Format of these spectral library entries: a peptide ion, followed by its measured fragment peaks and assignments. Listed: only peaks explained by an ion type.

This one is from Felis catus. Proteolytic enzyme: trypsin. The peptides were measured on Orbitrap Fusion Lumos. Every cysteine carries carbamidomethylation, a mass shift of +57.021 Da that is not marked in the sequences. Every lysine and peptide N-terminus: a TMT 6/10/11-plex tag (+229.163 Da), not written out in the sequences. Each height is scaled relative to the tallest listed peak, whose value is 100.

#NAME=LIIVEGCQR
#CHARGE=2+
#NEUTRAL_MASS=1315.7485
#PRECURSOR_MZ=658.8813
mz	Relative intensity	Annotation
230.169	100	cleaved tag
974.503	74	y_8
343.253	69	b_1
569.420	57	b_3
520.227	54	y_4
456.336	53	b_2
861.420	53	y_7
315.258	40	a_1
797.529	35	b_5
668.488	35	b_4
175.118	30	y_1
748.336	28	y_6
854.551	20	b_6
286.149	14	y_2-NH3
649.269	13	y_5
1014.582	12	b_7
428.341	10	a_2
503.200	9	y_4-NH3
133.042	8	C(cam) immonium
101.070	6	Q immonium
541.426	6	a_3
986.589	6	a_7
289.095	6	internal-CQ
650.368	5	precursor-NH3 2+
649.876	5	precursor-H2O 2+
731.308	5	y_6-NH3
632.244	5	y_5-NH3
227.174	4	internal-II
Assignment confidence: 99%

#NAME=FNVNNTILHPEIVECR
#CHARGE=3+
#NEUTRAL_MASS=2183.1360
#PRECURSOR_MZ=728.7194
mz	Relative intensity	Annotation
902.437	100	y_7
110.071	35	H immonium
919.480	31	b_6
1145.647	26	b_8
1032.564	26	b_7
1039.496	20	y_8
818.433	16	b_5
335.149	15	y_2
676.343	13	y_5
704.391	13	b_4
1152.579	12	y_9
590.348	11	b_3
491.280	10	b_2
901.470	10	b_6-H2O
805.384	8	y_6
227.102	8	internal-PE
891.483	7	a_6
451.727	7	y_7 2+
511.246	6	y_8-H2O 2+
340.186	6	internal-PEI
175.118	5	y_1
251.149	5	internal-LH
563.259	5	y_4
1014.550	5	b_7-H2O
885.411	5	y_7-NH3
230.169	4	cleaved tag
1004.570	4	a_7
641.857	4	b_9 2+
1128.621	3	b_8-NH3
520.252	3	y_8 2+
318.122	3	y_2-NH3
199.107	3	internal-PE-CO
377.237	3	b_1
562.353	3	a_3
754.906	3	b_11 2+
787.380	3	y_6-H2O
223.155	3	internal-LH-CO
1265.666	2	y_10
464.192	2	y_3
235.118	2	internal-HP
1117.651	2	a_8
568.296	2	internal-PEIVE
439.254	2	internal-PEIV
1021.485	2	y_8-H2O
790.439	2	a_5
1282.704	2	b_9
Assignment confidence: 99%

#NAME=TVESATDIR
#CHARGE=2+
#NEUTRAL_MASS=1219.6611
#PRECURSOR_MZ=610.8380
mz	Relative intensity	Annotation
288.202	100	y_2
933.467	79	b_7
175.118	15	y_1
230.169	10	cleaved tag
331.217	10	b_1
559.327	10	b_3
818.443	6	b_6
430.285	6	b_2
890.452	6	y_8
646.358	5	b_4
915.456	5	b_7-H2O
717.395	5	b_5
271.175	5	y_2-NH3
601.832	4	precursor-H2O 2+
662.344	4	y_6
303.222	3	a_1
402.290	3	a_2
699.381	2	b_5-H2O
800.435	2	b_6-H2O
791.384	2	y_7
531.329	1	a_3
628.349	1	b_4-H2O
158.092	1	y_1-NH3
Assignment confidence: 99%

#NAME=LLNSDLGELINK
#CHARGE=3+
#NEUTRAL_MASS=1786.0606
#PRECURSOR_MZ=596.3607
mz	Relative intensity	Annotation
490.317	100	y_2
230.169	83	cleaved tag
772.437	74	b_5
1071.582	68	b_8
376.274	67	y_1
603.400	60	y_3
942.542	27	b_7
343.253	24	b_1
885.520	21	b_6
102.054	14	E immonium
473.289	13	y_2-NH3
456.336	11	b_2
1043.586	11	a_8
570.380	11	b_3
716.483	11	y_4
Assignment confidence: 99%

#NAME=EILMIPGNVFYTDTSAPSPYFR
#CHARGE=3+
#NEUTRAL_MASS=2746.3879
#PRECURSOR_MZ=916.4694
mz	Relative intensity	Annotation
829.503	100	b_5
716.419	70	b_4
766.385	42	y_6
585.379	27	b_3
269.124	26	internal-PGN
1025.503	19	y_9
837.424	16	y_7
368.192	14	internal-PGNV
230.169	14	cleaved tag
136.075	12	Y immonium
924.451	12	y_8
1404.634	11	y_12
120.080	10	F immonium
1241.574	10	y_11
1097.619	9	b_8
155.081	9	internal-PG
801.508	9	a_5
175.118	8	y_1
472.296	8	b_2
1140.526	8	y_10
565.276	7	y_4-NH3
1196.683	7	b_9
582.301	5	y_4
983.581	5	b_7
748.374	4	y_6-H2O
359.213	4	b_1
749.361	4	y_6-NH3
261.124	4	internal-PY
1551.692	4	y_13
408.189	3	internal-PYF
265.118	3	internal-YT
1122.505	3	y_10-H2O
283.144	3	y_4-NH3 2+
211.143	3	internal-IP
Assignment confidence: 99%

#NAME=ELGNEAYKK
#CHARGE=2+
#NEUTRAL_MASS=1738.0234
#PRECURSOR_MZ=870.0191
mz	Relative intensity	Annotation
230.170	100	cleaved tag
376.276	41	y_1
359.211	30	b_1
772.405	24	b_5
967.634	24	y_4
896.594	22	y_3
690.918	20	y_8 2+
733.534	19	y_2
643.361	15	b_4
358.266	12	y_1-H2O
136.075	9	Y immonium
Assignment confidence: 99%